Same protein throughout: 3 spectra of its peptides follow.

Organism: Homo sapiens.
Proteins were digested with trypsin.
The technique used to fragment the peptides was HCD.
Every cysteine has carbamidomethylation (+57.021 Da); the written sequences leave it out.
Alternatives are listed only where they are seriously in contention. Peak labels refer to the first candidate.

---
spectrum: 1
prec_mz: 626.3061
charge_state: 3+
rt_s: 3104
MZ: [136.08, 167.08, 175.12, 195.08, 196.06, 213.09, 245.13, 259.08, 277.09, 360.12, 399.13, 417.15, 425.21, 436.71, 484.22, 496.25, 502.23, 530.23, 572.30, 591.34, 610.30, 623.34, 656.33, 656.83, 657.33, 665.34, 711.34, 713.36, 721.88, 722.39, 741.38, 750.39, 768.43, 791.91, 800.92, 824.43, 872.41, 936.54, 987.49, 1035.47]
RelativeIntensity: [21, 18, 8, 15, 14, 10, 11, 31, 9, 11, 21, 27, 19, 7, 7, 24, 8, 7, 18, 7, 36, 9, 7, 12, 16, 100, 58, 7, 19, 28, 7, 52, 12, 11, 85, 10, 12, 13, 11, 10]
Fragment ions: 175.12 y1; 425.21 y3; 496.25 y4; 610.30 y5; 711.34 y6; 824.43 y7; 987.49 y8; 572.30 y9^2; 665.34 y10^2; 721.88 y11^2; 750.39 y12^2; 800.92 y13^2; 277.09 b2; 245.13 y2-17; 656.33 y10-18^2; 656.83 y10-17^2; 713.36 y11-17^2; 741.38 y12-18^2; 791.91 y13-18^2; 213.09 b2-64; 259.08 b2-18; 360.12 b3-18; 417.15 b4-18; 530.23 b5-18; 872.41 b7-18; 436.71 b7-18^2; 1035.47 b8-18; 136.08 imm Y; 657.33 y10-17^2 M+1
Peptide call: EM[+15.9949]TGIWRYLTNAYSR
Estimated probability: 99%

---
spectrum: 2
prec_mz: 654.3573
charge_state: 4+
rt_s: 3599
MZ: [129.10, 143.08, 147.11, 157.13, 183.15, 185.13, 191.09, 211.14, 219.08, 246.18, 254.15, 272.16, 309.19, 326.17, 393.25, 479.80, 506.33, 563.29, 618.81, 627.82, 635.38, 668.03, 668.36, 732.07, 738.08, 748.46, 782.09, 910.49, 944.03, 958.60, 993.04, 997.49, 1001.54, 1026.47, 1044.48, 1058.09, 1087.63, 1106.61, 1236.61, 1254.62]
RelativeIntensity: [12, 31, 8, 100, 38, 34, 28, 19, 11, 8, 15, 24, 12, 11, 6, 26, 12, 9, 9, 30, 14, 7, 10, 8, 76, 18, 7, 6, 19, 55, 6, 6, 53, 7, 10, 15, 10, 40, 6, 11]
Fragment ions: 147.11 y1; 246.18 y2; 393.25 y3; 506.33 y4; 635.38 y5; 748.46 y6; 958.60 y8; 479.80 y8^2; 944.03 y16^2; 1001.54 y17^2; 668.03 y17^3; 1058.09 y18^2; 1106.61 y19^2; 738.08 y19^3; 185.13 b2; 272.16 b3; 129.10 y1-18; 993.04 y17-17^2; 254.15 b3-18; 157.13 a2; 183.15 int(PL-28); 191.09 int(SM-28); 211.14 int(PL); 219.08 int(SM); 326.17 int(PLN[+0.9840]); 668.36 y17^3 M+1
Peptide call: ALSMPLN[+0.9840]GLKEEDKEPLIELFVK
Estimated probability: 99%

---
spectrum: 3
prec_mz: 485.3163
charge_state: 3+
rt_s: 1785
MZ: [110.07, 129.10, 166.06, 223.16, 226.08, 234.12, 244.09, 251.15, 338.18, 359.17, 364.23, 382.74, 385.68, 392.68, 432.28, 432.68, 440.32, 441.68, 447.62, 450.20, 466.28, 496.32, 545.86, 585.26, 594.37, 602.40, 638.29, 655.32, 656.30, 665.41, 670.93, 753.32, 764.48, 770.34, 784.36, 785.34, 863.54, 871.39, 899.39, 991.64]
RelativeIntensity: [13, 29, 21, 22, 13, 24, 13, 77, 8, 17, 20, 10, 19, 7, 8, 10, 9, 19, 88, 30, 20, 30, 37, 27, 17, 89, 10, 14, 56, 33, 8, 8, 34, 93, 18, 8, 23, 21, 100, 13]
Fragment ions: 338.18 y2; 466.28 y3; 594.37 y4; 665.41 y5; 764.48 y6; 382.74 y6^2; 863.54 y7; 432.28 y7^2; 991.64 y8; 496.32 y8^2; 545.86 y9^2; 602.40 y10^2; 670.93 y11^2; 447.62 y11^3; 251.15 b2; 364.23 b3; 223.16 a2; 440.32 int(IVKV); 110.07 imm H
Peptide call: LHIVKVVAKKYR
Estimated probability: 99%

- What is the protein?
  Chloride intracellular channel protein 4 (CLIC4, Q9Y696).

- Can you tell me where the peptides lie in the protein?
  ALSMPLNGLKEEDKEPLIELFVK (2-24), LHIVKVVAKKYR (195-206), EMTGIWRYLTNAYSR (213-227).

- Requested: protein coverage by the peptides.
  The coverage comes to 50 of 253 residues, or 20%.